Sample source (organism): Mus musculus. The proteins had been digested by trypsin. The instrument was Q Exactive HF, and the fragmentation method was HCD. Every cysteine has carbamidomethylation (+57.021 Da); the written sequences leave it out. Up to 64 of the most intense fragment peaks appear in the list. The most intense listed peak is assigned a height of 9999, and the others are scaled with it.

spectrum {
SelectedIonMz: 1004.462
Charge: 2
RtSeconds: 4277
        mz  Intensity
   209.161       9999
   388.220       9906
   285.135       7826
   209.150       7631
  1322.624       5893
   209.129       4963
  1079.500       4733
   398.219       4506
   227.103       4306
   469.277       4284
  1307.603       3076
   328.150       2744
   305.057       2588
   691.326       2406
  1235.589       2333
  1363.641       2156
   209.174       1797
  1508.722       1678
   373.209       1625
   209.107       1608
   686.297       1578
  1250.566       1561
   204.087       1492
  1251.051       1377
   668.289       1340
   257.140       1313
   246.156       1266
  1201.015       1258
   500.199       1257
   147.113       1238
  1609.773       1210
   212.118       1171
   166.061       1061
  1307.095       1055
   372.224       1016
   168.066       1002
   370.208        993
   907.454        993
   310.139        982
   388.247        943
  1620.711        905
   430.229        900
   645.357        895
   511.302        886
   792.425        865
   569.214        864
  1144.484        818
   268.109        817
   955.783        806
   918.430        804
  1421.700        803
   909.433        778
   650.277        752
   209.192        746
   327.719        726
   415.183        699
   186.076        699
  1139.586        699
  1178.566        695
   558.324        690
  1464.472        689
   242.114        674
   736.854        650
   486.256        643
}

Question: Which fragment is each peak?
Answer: [(147.113, "y1 +K"), (388.220, "y4 +PSG"), (558.324, "y6 +GL"), (645.357, "y7 +S"), (792.425, "y8 +F"), (907.454, "y9 +D"), (1079.500, "y11 +GD"), (1178.566, "y12 +V"), (1235.589, "y13 +G"), (1322.624, "y14 +S"), (1421.700, "y15 +V"), (1508.722, "y16 +S"), (1609.773, "y17 +T"), (918.430, "y19^2 +PE"), (500.199, "b5"), (686.297, "b7 +SV"), (1620.711, "b17"), (370.208, "y4-18"), (909.433, "y19-18^2"), (569.214, "b6-18"), (668.289, "b7-18"), (242.114, "a3"), (310.139, "int(PET-18)"), (328.150, "int(PET)"), (415.183, "int(PETS)")]

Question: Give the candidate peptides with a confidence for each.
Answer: GDPETSVSGVGDDFSGLPSGK
P(correct): 0.99
Other candidates: none

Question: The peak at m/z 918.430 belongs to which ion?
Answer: Peak at m/z 918.430, assigned y19^2: the last 19 residues (PETSVSGVGDDFSGLPSGK), charge 2+.

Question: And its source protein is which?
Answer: Aggrecan core protein (Acan, Q61282), residues 1172 to 1192.

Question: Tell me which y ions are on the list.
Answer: y1, y4, y6, y7, y8, y9, y11, y12, y13, y14, y15, y16, y17 and y19.